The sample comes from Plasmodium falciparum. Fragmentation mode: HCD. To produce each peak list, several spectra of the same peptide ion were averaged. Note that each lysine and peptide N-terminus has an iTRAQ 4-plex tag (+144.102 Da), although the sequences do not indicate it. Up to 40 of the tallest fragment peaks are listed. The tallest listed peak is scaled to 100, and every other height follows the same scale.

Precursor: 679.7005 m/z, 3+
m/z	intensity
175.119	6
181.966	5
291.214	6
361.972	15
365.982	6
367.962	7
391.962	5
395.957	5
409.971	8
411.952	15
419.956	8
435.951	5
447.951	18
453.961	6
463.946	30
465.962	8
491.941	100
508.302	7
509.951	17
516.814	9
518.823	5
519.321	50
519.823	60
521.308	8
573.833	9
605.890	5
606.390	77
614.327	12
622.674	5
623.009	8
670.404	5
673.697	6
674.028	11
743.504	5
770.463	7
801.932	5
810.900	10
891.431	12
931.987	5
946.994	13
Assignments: y1 +R = 175.119, y8 = 891.431, y14++ = 810.900, b6++ = 516.814, b7++ +N = 573.833, b12++ = 801.932, b14++ +PY = 931.987, b6-NH3++ = 508.302, precursor-H2O+++ = 673.697, precursor-NH3+++ = 674.028
Interpretation: KFNPTRNPSQSGPYR
Est. probability: 90%
Modified residues: only the fixed ones; Calculated mass: 2036.0795 Da; Share of listed intensity explained: 13%; Order taken from the database: F2-R6, P8-G12, P13-Y14